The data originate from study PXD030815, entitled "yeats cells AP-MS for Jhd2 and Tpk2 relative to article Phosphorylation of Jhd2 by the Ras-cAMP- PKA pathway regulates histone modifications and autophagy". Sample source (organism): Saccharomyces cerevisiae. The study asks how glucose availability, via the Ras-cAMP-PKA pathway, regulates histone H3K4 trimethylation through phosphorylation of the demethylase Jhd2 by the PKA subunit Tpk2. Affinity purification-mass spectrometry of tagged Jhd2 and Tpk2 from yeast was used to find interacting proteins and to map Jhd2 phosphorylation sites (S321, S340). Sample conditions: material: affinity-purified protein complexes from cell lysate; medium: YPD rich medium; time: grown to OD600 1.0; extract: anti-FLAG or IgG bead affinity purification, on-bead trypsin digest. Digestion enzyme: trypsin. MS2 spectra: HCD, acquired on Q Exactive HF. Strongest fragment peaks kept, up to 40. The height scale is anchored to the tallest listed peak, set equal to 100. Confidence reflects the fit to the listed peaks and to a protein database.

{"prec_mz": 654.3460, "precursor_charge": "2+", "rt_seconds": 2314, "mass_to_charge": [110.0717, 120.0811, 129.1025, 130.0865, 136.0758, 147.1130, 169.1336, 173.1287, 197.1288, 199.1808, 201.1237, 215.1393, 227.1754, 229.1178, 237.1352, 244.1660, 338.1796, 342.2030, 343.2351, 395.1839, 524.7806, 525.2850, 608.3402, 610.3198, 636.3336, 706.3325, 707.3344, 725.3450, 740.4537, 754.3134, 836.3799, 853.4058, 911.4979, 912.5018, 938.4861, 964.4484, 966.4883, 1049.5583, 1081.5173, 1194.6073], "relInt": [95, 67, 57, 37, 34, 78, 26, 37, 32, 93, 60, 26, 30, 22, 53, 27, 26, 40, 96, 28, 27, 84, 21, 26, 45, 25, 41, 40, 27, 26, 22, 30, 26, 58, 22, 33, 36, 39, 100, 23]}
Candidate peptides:
* ILDLQDNTFTK (0.99)
Modifications: none | Molecular formula: C58H94N14O20 | Calculated mass: 1306.6769 Da | Error: +0.4 ppm | Bond coverage: 7 of 10 | Observed mass: 1306.677 Da | Specificity: one end was not made by the enzyme | Order not fixed by the main ion series: N7-T10
Annotated peaks:
1081.5173	y9
199.1808	a2
147.1130	y1
120.0811	F immonium
129.1025	y1-H2O
707.3344	y6-H2O
725.3450	y6
342.2030	b3
130.0865	y1-NH3
966.4883	y8
853.4058	y7
227.1754	b2
610.3198	y5
1194.6073	y10
836.3799	y7-NH3